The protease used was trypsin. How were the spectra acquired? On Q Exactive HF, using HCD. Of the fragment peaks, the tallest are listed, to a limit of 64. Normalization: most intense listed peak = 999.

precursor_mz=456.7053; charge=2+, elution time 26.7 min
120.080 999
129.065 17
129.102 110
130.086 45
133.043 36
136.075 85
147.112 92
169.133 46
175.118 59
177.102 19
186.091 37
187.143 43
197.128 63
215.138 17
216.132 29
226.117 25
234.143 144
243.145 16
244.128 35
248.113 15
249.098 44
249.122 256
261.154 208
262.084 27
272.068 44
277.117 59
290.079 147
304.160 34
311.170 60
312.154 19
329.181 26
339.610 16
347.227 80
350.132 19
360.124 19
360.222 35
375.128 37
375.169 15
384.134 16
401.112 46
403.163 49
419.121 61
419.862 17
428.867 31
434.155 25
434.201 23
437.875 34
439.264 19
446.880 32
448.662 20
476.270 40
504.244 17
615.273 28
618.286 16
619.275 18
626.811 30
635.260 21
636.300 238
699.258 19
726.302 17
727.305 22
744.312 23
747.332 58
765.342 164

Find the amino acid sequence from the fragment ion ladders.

The precursor is at m/z 456.7053, its charge is 2+, and its neutral mass is 911.396 Da.

Here is the y series, read from the C-terminus and starting from water plus a proton (19.018):
y1 147.112: +128.094 = K
y2 234.143: +87.031 = S
y3 347.227: +113.084 = L/I
y4 476.270: +129.043 = E
y5 636.300: +160.030 = C(+57.02)
y6 765.342: +129.042 = E
Step from the last y ion to MH+: 147.06 = F

Peptide: FEC[Carbamidomethyl]EISK | calculated mass: 911.406 Da. The mass differences alone cannot distinguish L from I.

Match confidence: confident
Peak annotations: y_1 = 147.112 | y_2 = 234.143 | y_3 = 347.227 | y_4 = 476.270 | y_5 = 636.300 | y_6 = 765.342 | b_2 = 277.117 | y_1-H2O = 129.102 | y_1-NH3 = 130.086 | y_2-H2O = 216.132 | y_5-H2O = 618.286 | y_5-NH3 = 619.275 | y_6-H2O = 747.332 | a_2 = 249.122 | int EC[Carbamidomethyl]-CO = 262.084 | int EC[Carbamidomethyl]-H2O = 272.068 | int EC[Carbamidomethyl] = 290.079 | int EC[Carbamidomethyl]E-H2O = 401.112 | int C[Carbamidomethyl]EI = 403.163 | int EC[Carbamidomethyl]E = 419.121 | imm(F) = 120.080 | imm(C(cam)) = 133.043